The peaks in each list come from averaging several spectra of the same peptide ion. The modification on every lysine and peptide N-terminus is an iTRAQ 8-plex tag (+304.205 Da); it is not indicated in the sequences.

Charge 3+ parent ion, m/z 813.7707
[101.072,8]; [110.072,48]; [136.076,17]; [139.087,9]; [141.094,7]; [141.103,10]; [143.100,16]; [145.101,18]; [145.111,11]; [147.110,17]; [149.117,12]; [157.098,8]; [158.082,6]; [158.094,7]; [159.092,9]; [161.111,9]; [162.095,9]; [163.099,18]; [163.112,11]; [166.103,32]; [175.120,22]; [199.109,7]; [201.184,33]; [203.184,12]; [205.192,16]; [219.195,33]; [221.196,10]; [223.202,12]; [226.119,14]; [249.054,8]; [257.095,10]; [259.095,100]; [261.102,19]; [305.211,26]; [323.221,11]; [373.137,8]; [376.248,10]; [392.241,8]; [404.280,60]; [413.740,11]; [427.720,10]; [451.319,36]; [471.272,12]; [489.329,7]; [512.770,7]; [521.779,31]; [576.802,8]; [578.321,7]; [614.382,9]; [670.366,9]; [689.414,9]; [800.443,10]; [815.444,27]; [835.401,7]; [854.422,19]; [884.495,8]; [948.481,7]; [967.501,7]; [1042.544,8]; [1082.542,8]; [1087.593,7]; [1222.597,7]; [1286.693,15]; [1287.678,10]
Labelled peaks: immonium Y = 136.076 | cleaved tag = 305.211 | b1 = 392.241 | y1 = 451.319 | y2 = 614.382 | y4 = 800.443 | b5 = 854.422 | b6 = 967.501 | y7 = 1087.593 | b9-NH3 = 1222.597 | y9 = 1287.678
Match: SSFNNINASISSIN[Deamidated]AYK
Confidence: 0.85
Mods: deamidation on N14
Molecular formula: C93[13C]14H171N27[15N]2O35
Explained intensity: 16%
Protein match: Outer membrane protein TolC (tolC, P02930)
Residues: 351-367
Taxon: Escherichia coli
Stretches of unproven order: S2-N5, N7-A8, S9-I10, S11-I13, N14-A15

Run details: The biological material was derived from Escherichia coli. Peptides were fragmented with HCD.